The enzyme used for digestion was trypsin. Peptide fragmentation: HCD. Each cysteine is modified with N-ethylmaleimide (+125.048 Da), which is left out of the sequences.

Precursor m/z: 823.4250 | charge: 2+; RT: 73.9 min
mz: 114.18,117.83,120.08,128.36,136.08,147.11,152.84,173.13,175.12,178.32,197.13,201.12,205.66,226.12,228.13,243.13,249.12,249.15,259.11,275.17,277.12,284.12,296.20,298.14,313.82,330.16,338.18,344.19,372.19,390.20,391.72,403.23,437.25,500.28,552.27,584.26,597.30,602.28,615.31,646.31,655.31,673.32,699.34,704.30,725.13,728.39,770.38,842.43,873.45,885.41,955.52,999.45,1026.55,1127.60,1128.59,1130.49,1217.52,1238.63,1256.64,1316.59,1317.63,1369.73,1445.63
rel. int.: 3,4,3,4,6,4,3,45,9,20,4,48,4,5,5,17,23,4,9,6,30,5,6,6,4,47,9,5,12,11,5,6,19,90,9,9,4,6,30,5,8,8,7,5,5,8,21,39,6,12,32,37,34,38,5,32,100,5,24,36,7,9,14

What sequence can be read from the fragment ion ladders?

The precursor at m/z 823.4250 with charge 2+ has a neutral mass of 1644.835 Da.

Reading from the C-terminal end, the y series starts at water plus a proton (19.018):
y1 147.11: +128.09 = K
y2 275.17: +128.06 = Q
y3 403.23: +128.06 = Q
y4 500.28: +97.05 = P
y5 615.31: +115.03 = D
y6 728.39: +113.08 = L/I
y7 842.43: +114.04 = N
y8 955.52: +113.09 = L/I
y9 1026.55: +71.03 = A
y10 1127.60: +101.05 = T
y11 1256.64: +129.04 = E
y12 1369.73: +113.09 = L/I
Spacing between the final y ion and MH+: 276.11 = possibly E + F

From a start of one proton (1.007), the b ions read from the N-terminal end:
b2 277.12: +276.11 = possibly E + F
b3 390.20: +113.08 = L/I

These singly charged ions give only part of the sequence: [276.11 Da]LETALNLDPQQK. L = Leu or Ile.

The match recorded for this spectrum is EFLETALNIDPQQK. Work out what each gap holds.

Gap 276.11 -> EF (276.111)
Calculated mass 1644.836 Da; observed 1644.835 Da.

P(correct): 0.99
Matched peaks: 147.11 (y1 +K), 275.17 (y2 +Q), 403.23 (y3 +Q), 500.28 (y4 +P), 615.31 (y5 +D), 728.39 (y6 +I), 842.43 (y7 +N), 955.52 (y8 +L), 1026.55 (y9 +A), 1127.60 (y10 +T), 1256.64 (y11 +E), 1369.73 (y12 +L), 277.12 (b2 +EF), 390.20 (b3 +L), 597.30 (y5-H2O), 1238.63 (y11-H2O), 259.11 (b2-H2O), 372.19 (b3-H2O), 602.28 (b5-H2O), 673.32 (b6-H2O), 249.12 (a2), 226.12 (int(PQ)), 228.13 (int(LN)), 243.13 (int(LE)), 120.08 (Imm-F)
Likely also present: SLEVSMNDAFDVYR (2+, m/z 823.38): 175.12 (y1), 201.12 (b2), 330.16 (b3), 338.18 (y2), 437.25 (y3), 552.27 (y4), 770.38 (y6), 885.41 (y7), 999.45 (y8), 1130.49 (y9), 1217.52 (y10), 1316.59 (y11), 1445.63 (y12)